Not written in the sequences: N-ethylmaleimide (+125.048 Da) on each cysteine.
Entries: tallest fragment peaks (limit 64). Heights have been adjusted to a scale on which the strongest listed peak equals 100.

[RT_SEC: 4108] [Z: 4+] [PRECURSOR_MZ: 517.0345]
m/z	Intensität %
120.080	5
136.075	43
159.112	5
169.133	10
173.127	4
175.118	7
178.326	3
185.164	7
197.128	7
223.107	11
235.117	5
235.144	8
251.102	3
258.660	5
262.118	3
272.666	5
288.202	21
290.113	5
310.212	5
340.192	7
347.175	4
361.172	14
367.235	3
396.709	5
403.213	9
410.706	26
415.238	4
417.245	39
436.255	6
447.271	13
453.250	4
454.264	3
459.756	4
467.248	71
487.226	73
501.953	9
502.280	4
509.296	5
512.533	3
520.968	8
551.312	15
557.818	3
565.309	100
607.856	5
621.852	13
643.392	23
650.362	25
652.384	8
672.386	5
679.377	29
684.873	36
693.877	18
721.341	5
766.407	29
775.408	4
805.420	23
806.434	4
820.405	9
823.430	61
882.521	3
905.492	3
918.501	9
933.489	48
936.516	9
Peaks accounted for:
- 175.118: y1
- 288.202: y2
- 417.245: y3
- 258.660: y4^2
- 679.377: y5
- 340.192: y5^2
- 766.407: y6
- 823.430: y7
- 936.516: y8
- 487.226: b4
- 721.341: b6
- 361.172: b6^2
- 820.405: b7
- 410.706: b7^2
- 933.489: b8
- 467.248: b8^2
- 565.309: b10^2
- 621.852: b11^2
- 650.362: b12^2
- 693.877: b13^2
- 775.408: b14^2
- 805.420: y7-H2O
- 403.213: y7-H2O^2
- 918.501: y8-H2O
- 459.756: y8-H2O^2
- 557.818: y10-H2O^2
- 684.873: b13-H2O^2
- 905.492: a8
- 512.533: prec-H2O^4
- 169.133: int PV-CO
- 197.128: int PV
- 223.107: int SY-CO
- 235.117: int PH
- 251.102: int SY
- 310.212: int VIP
- 367.235: int PVIG
- 447.271: int PHVI
- 454.264: int PVIGS
- 643.392: int PHVIPV
- 136.075: imm(Y)
Ranked matches:
* NTRDPHVIPVIGSYVELR: 99%
Mods: none
Chemical formula: C92H149N27O27
Precursor mass error: -1.3 ppm
Cleavages seen: 12 of 17
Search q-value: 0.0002
Residues the ladder does not order: N1-D4, P5-H6, P9-V10

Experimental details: Species in the dataset: Yarrowia lipolytica and Rhodotorula toruloides. Conditions of this sample: strain: IFO0880; material: cells; method: label-free data-dependent acquisition, Orbitrap Fusion Lumos. Peptides were produced with trypsin as the protease. The fragmentation method was HCD.